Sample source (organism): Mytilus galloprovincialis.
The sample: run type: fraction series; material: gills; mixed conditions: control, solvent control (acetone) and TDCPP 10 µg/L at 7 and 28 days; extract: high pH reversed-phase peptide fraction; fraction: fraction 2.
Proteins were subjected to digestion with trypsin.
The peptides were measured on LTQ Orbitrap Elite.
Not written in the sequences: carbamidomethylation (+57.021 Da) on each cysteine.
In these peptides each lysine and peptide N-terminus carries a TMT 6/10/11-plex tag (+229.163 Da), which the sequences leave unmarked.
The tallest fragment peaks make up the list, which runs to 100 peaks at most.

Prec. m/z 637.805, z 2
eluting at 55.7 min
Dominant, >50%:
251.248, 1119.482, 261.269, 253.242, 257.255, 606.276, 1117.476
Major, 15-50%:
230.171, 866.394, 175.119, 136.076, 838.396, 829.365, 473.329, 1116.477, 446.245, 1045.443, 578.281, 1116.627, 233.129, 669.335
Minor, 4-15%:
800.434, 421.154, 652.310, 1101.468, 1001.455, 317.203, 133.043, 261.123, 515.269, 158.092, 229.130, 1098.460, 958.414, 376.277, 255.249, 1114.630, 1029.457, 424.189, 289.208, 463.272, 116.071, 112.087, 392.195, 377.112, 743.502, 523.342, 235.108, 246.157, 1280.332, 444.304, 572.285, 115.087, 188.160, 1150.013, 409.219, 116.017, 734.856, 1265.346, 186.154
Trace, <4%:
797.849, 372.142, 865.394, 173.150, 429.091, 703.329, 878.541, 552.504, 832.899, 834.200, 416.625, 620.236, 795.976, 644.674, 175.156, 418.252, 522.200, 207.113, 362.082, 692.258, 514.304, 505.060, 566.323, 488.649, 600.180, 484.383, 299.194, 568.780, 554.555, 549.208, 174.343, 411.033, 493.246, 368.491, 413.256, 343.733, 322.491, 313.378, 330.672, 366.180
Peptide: SECPYYAR (0.99)
Monoisotopic mass: 1273.5964 Da | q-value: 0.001 | Source protein: Malate dehydrogenase, cytoplasmic (MGAL_10B021662, A0A8B6C578) | Location: 10-17 | Stretches of unproven order: none
Peak identities: 112.087 is R-NH3 immonium, 133.043 is C(cam) immonium, 136.076 is Y immonium, 158.092 is y1-NH3, 175.119 is y1, 229.130 is y2-NH3, 230.171 is cleaved tag, 246.157 is y2, 289.208 is a1, 317.203 is b1, 392.195 is y3-NH3, 409.219 is y3, 418.252 is a2, 421.154 is int. CPY, 424.189 is int. PYY, 446.245 is b2, 572.285 is y4, 578.281 is a3, 606.276 is b3, 652.310 is y5-NH3, 669.335 is y5, 703.329 is b4, 829.365 is y6, 838.396 is a5, 866.394 is b5, 958.414 is y7, 1001.455 is a6, 1029.457 is b6